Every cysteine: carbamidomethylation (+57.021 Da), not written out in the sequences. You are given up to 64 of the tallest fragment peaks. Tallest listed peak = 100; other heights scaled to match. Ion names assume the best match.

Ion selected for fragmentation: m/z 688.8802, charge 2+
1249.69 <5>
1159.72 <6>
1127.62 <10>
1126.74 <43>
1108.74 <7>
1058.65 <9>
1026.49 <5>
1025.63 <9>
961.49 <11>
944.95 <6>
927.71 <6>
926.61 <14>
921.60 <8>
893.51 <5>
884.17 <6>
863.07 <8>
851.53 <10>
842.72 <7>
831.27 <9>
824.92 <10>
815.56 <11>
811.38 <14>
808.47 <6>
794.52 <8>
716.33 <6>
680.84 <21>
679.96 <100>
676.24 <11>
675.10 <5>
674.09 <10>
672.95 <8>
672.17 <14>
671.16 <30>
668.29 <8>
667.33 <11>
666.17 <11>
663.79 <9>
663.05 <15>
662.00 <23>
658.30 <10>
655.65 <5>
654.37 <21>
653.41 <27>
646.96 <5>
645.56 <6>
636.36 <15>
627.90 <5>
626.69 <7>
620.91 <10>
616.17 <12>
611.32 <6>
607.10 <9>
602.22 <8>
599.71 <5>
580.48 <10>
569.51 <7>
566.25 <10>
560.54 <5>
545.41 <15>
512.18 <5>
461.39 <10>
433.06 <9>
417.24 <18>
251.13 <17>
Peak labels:
  569.51 y5
  811.38 y7
  926.61 y8
  1025.63 y9
  1126.74 y10
  251.13 b2
  566.25 b5
  808.47 b7
  921.60 b8
  461.39 b8^2+
  1058.65 b9
  1159.72 b10
  580.48 b10^2+
  794.52 y7-NH3
  1108.74 y10-H2O
  433.06 b4-H2O
  667.33 a6
  893.51 a8
  679.96 p-H2O^2+
  927.71 y8 isotope
  1026.49 y9 isotope
  1127.62 y10 isotope
Top hit: HLTVDEILHTAK, 99%
Theoretical neutral mass: 1375.7460 Da | Precursor error: -0.1 ppm | Explained intensity: 42%

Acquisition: The specimen is from Eubacterium limosum. Recorded for this sample: strain: ATCC 8486; material: cells; medium: defined medium with 50 mM proline betaine; treatment: growth substrate proline betaine. The peptides result from digestion with trypsin. The mass spectrometer was Orbitrap Fusion. Fragments were measured at unit resolution, so match them within 0.5 m/z.